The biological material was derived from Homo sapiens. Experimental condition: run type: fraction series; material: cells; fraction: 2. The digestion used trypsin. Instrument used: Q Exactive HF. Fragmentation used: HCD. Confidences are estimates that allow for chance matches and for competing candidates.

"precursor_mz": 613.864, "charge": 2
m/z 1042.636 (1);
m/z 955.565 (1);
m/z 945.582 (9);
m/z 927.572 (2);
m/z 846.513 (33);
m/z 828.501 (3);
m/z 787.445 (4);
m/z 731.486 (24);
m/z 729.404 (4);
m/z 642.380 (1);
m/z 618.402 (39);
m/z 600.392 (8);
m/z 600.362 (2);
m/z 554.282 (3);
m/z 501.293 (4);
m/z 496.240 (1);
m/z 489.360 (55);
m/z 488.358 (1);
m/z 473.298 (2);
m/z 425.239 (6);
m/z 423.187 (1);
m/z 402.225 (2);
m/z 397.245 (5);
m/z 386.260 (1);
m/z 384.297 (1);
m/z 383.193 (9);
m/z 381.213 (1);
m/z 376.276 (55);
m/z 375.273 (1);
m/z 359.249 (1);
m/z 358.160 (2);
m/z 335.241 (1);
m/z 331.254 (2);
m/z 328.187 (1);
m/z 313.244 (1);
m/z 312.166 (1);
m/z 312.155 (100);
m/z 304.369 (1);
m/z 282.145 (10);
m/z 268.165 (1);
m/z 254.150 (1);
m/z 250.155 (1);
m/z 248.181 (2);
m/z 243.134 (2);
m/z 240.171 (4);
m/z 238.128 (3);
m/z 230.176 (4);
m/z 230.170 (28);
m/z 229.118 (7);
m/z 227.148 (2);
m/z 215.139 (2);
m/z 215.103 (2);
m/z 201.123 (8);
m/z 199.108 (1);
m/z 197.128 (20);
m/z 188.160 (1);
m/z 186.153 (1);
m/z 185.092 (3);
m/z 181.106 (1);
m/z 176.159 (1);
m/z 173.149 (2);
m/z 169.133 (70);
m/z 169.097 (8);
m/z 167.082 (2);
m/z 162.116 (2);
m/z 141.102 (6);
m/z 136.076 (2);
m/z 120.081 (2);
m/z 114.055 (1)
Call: [+42.0106]-AAPVDLELK[+229.1629]
Est. probability: 0.99
Modified residues: acetylation on the N-terminus and a TMT 6/10/11-plex tag on K9
Chemical formula: C53[13C]4H96N11[15N]O17
Calculated mass: 1225.7121 Da
Intensity explained: 89%
Bond coverage: 8 of 8
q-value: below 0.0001
From protein: Prefoldin subunit 1 (PFDN1, O60925)
Location: 2-10
Organism: Homo sapiens
Order taken from the database: none
Annotation:
y1 376.276
y2 489.360
y3 618.402
y4 731.486
y5 846.513
y6 945.582
y6²⁺ 473.298
y7 1042.636
b1 114.055
b2 185.092
b3 282.145
b4 381.213
b5 496.240
y1-NH3 359.249
y3-H2O 600.392
y5-H2O 828.501
y6-H2O 927.572
b2-H2O 167.082
a3 254.150
internal-AP-CO 141.102
internal-AP 169.097
internal-PV-CO 169.133
internal-PV 197.128
internal-DL-CO 201.123
internal-VD 215.103
internal-LE-CO 215.139
internal-DL 229.118
internal-LE 243.134
internal-APV 268.165
internal-PVD 312.155
internal-VDL 328.187
internal-DLE 358.160
internal-APVD 383.193
internal-PVDL 425.239
internal-PVDLE 554.282
whole tag 230.170